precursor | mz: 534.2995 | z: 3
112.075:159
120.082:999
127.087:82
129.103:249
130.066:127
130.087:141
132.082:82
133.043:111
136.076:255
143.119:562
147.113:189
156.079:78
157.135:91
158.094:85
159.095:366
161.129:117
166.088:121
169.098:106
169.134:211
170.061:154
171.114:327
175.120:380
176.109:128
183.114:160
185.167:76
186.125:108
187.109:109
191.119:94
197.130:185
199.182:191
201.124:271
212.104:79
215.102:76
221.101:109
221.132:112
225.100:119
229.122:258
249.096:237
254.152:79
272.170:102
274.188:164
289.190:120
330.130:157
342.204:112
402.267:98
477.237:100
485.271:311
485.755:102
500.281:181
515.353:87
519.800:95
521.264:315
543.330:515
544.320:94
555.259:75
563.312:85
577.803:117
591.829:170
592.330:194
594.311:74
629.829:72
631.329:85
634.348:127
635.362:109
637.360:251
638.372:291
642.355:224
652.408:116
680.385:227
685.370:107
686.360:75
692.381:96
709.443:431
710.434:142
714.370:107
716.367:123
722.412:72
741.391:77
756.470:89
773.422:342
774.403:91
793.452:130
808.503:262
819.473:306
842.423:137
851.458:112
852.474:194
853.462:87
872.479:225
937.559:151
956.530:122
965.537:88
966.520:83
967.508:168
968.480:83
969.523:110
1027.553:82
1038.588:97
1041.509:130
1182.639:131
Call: unidentified
Measured neutral mass: 1599.877 Da

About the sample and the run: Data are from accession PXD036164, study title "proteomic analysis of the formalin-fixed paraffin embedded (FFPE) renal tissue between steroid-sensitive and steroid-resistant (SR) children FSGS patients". The sample originates from Homo sapiens. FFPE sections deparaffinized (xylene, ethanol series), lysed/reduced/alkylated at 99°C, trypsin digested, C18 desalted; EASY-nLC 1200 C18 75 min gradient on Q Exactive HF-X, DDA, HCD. Recorded for this sample: material: kidney biopsy, formalin-fixed paraffin-embedded; clinical group: focal segmental glomerulosclerosis (children). Digested with trypsin. How were the ions fragmented? By HCD.